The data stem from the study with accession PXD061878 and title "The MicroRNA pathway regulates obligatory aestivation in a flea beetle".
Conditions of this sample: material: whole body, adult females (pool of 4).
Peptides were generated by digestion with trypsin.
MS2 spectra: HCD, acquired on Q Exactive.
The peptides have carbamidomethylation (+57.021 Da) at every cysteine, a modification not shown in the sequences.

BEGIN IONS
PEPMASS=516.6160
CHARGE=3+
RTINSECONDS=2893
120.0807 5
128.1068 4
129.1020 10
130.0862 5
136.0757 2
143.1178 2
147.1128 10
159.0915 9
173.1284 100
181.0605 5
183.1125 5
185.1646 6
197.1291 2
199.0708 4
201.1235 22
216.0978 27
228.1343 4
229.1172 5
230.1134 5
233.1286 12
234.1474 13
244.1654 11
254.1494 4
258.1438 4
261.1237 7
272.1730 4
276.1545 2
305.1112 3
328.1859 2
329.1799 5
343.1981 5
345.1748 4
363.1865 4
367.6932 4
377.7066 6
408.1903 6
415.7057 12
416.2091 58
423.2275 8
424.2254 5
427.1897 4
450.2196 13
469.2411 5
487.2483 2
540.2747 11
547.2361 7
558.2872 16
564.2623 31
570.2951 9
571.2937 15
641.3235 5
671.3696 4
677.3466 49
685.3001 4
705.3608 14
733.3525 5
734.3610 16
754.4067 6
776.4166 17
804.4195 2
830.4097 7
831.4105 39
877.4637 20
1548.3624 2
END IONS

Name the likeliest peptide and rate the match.
SQLSAAITVLNSESK
Match probability: 0.99

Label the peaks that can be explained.
173.1284 = int LS-CO; 416.2091 = b4; 677.3466 = y6; 564.2623 = y5; 216.0978 = b2; 201.1235 = int LS; 877.4637 = y8; 776.4166 = y7; 558.2872 = b6; 450.2196 = y4; 234.1474 = y2; 540.2747 = b6-H2O; 147.1128 = y1; 129.1020 = y1-H2O; 547.2361 = y5-NH3; 754.4067 = b8-H2O; 183.1125 = int LS-H2O; 343.1981 = int LSAA; 469.2411 = b5-H2O; 130.0862 = y1-NH3; 329.1799 = b3; 230.1134 = int SAA; 345.1748 = y3-H2O; 671.3696 = b7; 363.1865 = y3; 228.1343 = int LN; 199.0708 = b2-NH3; 487.2483 = b5